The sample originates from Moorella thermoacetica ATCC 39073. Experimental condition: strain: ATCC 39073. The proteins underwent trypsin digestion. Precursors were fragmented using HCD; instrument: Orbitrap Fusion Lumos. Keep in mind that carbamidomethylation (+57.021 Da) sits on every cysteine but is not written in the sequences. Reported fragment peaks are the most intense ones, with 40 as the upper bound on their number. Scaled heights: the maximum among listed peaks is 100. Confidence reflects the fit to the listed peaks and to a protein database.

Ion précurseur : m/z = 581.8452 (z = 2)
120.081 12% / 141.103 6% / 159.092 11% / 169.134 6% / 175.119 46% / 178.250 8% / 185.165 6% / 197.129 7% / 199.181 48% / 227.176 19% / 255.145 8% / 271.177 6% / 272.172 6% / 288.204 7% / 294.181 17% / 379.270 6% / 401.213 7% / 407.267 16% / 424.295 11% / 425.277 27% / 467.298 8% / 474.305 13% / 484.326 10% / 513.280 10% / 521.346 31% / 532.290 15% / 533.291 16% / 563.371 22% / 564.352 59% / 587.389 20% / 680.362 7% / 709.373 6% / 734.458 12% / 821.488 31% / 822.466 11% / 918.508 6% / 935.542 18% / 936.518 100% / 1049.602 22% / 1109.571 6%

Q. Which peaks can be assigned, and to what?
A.
  936.52 y8
  199.18 a2
  175.12 y1
  821.49 y7
  1049.60 y9
  587.39 y5
  227.18 b2
  474.31 y4
  734.46 y6
  120.08 imm F
  288.20 y2
  271.18 y2-NH3
  918.51 y8-H2O

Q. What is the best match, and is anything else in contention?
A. {"ILDSFISVIR": "99%"}